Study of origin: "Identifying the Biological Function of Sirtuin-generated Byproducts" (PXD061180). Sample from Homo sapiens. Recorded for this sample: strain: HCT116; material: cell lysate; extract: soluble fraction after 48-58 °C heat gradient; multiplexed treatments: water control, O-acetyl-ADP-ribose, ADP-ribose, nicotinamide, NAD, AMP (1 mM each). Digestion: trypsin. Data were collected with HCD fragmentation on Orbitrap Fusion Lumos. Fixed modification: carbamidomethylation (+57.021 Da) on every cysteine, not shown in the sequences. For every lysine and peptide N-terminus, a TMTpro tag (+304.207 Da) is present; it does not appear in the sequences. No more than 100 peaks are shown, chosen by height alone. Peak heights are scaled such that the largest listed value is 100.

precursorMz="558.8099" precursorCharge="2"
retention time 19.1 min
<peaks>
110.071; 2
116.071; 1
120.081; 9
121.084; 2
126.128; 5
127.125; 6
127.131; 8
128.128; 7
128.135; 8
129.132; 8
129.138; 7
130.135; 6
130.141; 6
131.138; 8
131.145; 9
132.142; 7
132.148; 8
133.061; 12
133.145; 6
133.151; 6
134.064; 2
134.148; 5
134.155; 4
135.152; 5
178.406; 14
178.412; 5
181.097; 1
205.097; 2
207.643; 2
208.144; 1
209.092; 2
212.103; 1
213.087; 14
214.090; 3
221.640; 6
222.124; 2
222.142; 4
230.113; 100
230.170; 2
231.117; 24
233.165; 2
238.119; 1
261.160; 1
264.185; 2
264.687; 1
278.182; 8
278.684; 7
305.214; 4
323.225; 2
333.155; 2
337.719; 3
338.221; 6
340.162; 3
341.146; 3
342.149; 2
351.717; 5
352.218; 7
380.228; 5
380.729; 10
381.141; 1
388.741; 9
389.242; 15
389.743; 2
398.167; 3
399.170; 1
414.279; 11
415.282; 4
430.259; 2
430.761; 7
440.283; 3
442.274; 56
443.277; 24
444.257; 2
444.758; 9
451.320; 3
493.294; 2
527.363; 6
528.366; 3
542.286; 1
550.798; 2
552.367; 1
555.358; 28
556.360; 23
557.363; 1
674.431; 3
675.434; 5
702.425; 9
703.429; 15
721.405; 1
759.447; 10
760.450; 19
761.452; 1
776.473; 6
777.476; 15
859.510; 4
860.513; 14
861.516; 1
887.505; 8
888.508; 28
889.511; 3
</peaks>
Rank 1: HLFGQPN
Estimated confidence: strong
Not ruled out: nothing close
Modifications: only the fixed ones | Elemental formula: C45[13C]7H78N12[15N]2O13 | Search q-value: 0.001 | Protein: Structural maintenance of chromosomes protein 2 (SMC2, O95347) | Residues: 946-952
Marked peaks:
ion	m/z
imm. H	110.07
imm. F	120.08
imm. F isotope	121.08
reporter	126.13
reporter	127.13
reporter	127.13
reporter	128.13
reporter	128.14
reporter	129.13
reporter	129.14
reporter	130.14
reporter	130.14
reporter	131.14
reporter	131.15
reporter	132.14
reporter	132.15
reporter	133.15
reporter	133.15
reporter	134.15
reporter	134.16
reporter	135.15
int. FG	205.10
y(2)-H2O	212.10
y(2)-NH3	213.09
y(2)-NH3 isotope	214.09
y(2)	230.11
y(2) isotope	231.12
int. LF-CO	233.17
int. LF	261.16
whole tag	305.21
int. FGQ	333.16
y(3)-H2O	340.16
y(3)-NH3	341.15
b(4)++	380.23
y(4)-NH3	398.17
y(4)-NH3 isotope	399.17
a(1)	414.28
a(1) isotope	415.28
b(1)	442.27
b(1) isotope	443.28
b(5)++	444.26
a(2)	527.36
a(2) isotope	528.37
b(2)	555.36
a(3)	674.43
b(3)	702.43
b(4)	759.45
a(5)	859.51
b(5)	887.51